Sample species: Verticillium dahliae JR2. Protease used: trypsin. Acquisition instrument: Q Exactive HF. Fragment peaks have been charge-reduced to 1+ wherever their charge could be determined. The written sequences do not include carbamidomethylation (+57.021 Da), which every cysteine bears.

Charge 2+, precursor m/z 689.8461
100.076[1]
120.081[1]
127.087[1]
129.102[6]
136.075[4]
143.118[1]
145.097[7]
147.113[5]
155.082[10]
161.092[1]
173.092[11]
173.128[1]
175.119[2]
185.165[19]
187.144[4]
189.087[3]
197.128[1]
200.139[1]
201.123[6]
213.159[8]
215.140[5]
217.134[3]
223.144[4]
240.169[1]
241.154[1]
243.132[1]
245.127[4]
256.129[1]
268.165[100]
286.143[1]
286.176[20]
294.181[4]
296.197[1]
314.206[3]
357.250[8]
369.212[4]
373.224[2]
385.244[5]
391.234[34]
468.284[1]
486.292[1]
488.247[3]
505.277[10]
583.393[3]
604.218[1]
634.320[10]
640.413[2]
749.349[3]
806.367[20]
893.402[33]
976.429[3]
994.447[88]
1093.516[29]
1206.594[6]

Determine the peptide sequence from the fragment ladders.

For precursor m/z 689.8461 and charge 2+: neutral mass 1377.678 Da.

y fragments, read from the C-terminus, starting with one water and one proton (19.018):
y1 147.113: +128.095 = K
y2 294.181: +147.068 = F
y3 391.234: +97.053 = P
y4 505.277: +114.043 = N
y5 634.320: +129.043 = E
y6 749.349: +115.029 = D
y7 806.367: +57.018 = G
y8 893.402: +87.035 = S
y9 994.447: +101.045 = T
y10 1093.516: +99.069 = V
y11 1206.594: +113.078 = L/I
How far from the last y ion to MH+? 172.09 = a mass that would fit A + T

From a start of one proton (1.007), the b ions read from the N-terminal end:
b2 173.092: +172.085 = a mass that would fit A + T
b3 286.176: +113.084 = L/I
b4 385.244: +99.068 = V
b5 486.292: +101.048 = T

These steps get as far as {172.085}LVTSGDENPFK, leaving the gaps open. L stands for leucine or isoleucine, which have the same mass.

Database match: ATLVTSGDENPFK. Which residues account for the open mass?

Gap 172.085 -> AT (172.085)
The whole peptide comes to 1377.678 Da, against 1377.678 measured.

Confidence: 0.99
Interpreted peaks:
mz,ion
147.11,y1
294.18,y2
391.23,y3
505.28,y4
634.32,y5
749.35,y6
806.37,y7
893.40,y8
994.45,y9
1093.52,y10
1206.59,y11
173.09,b2
286.18,b3
385.24,b4
486.29,b5
129.10,y1-H2O
373.22,y3-H2O
488.25,y4-NH3
976.43,y9-H2O
155.08,b2-H2O
268.17,b3-H2O
468.28,b5-H2O
145.10,a2
357.25,a4
161.09,internal TS-CO
173.13,internal VT-CO
185.17,internal LV-CO
187.14,internal TL-CO
189.09,internal TS
197.13,internal TL-H2O
201.12,internal VT
213.16,internal LV
215.14,internal TL
217.13,internal PF-CO
245.13,internal PF
296.20,internal TLV-H2O
314.21,internal TLV
120.08,imm F